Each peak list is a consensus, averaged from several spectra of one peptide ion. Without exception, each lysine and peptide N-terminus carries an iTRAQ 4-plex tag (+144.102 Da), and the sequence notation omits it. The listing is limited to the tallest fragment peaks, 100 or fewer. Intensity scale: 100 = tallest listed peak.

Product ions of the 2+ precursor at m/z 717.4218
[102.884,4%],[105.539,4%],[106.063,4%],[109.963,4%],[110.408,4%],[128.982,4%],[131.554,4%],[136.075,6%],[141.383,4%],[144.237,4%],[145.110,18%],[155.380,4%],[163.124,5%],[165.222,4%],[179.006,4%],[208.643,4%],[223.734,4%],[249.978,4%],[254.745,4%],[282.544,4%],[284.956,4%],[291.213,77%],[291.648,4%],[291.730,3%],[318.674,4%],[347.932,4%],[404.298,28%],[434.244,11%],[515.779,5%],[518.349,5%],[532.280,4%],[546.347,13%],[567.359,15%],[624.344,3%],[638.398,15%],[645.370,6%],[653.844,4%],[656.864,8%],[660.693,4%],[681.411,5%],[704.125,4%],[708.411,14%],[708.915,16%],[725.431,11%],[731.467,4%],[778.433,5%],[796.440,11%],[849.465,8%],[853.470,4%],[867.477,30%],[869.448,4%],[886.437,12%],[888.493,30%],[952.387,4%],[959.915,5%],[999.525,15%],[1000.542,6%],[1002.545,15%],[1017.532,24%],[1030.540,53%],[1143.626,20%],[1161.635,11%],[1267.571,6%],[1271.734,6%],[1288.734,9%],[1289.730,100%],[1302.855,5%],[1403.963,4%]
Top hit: KEYSAYIK, probability 99%
PTMs: only the fixed ones | Molecular formula: C59[13C]9H108N13[15N]3O17 | Calculated monoisotopic mass: 1432.8291 Da | Share of listed intensity explained: 60% | From protein: Translationally-controlled tumor protein homolog (TCTP, Q8I3Z5) | Residues: 85-92 | Order not fixed by the main ion series: none
Ions assigned: 136.075 (imm. Y), 145.110 (cleaved tag), 291.213 (y1), 404.298 (y2), 434.244 (b5^2), 515.779 (b6^2), 518.349 (a2), 546.347 (b2), 567.359 (y3), 638.398 (y4), 681.411 (a3), 708.411 (parent-18^2), 708.915 (parent-17^2), 725.431 (y5), 778.433 (b4-18), 796.440 (b4), 849.465 (b5-18), 867.477 (b5), 888.493 (y6), 999.525 (y7-18), 1000.542 (y7-18 isotope), 1002.545 (a6), 1017.532 (y7), 1030.540 (b6), 1143.626 (b7)

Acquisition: The sample under study is from Plasmodium falciparum. Note that fragmentation was by HCD.